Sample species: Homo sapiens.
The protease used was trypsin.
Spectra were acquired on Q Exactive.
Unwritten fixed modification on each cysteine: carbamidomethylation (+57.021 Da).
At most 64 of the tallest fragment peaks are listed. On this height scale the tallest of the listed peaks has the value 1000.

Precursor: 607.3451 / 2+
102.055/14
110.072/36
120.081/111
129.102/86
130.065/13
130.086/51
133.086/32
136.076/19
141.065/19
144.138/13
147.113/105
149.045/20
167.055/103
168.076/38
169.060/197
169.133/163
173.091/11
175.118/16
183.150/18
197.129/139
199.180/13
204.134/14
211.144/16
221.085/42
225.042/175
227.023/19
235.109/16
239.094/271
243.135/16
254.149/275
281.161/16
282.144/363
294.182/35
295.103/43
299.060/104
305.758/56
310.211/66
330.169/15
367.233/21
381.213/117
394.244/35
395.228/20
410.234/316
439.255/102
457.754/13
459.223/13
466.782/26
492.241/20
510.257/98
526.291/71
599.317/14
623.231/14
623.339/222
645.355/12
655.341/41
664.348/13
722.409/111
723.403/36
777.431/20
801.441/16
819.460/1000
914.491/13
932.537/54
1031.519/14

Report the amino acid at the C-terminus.
K, lysine.

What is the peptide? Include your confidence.
[Gln->pyro-Glu]-QGLLPVLESFK
Conf.: high, 99%
Runners-up: none

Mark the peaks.
102.06 imm E, 120.08 imm F, 129.10 y1-H2O, 130.09 y1-NH3, 141.07 a2, 147.11 y1, 169.06 b2, 169.13 int(PV-CO), 183.15 int(LP-CO), 197.13 int(PV), 211.14 int(LP), 235.11 int(SF), 243.14 int(LE), 254.15 a3, 282.14 b3, 294.18 y2, 310.21 int(LPV), 367.23 a4, 381.21 y3, 395.23 b4, 410.23 y7++, 439.26 int(PVLE), 492.24 y4-H2O, 510.26 y4, 623.34 y5, 722.41 y6, 819.46 y7, 932.54 y8

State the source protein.
Apolipoprotein A-I (APOA1, P02647), residues 240 to 250.

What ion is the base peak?
The m/z 819.460 peak is y7, meaning the last 7 residues (PVLESFK), charge 1+.

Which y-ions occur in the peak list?
y1, y2, y3, y4, y5, y6, y7 and y8.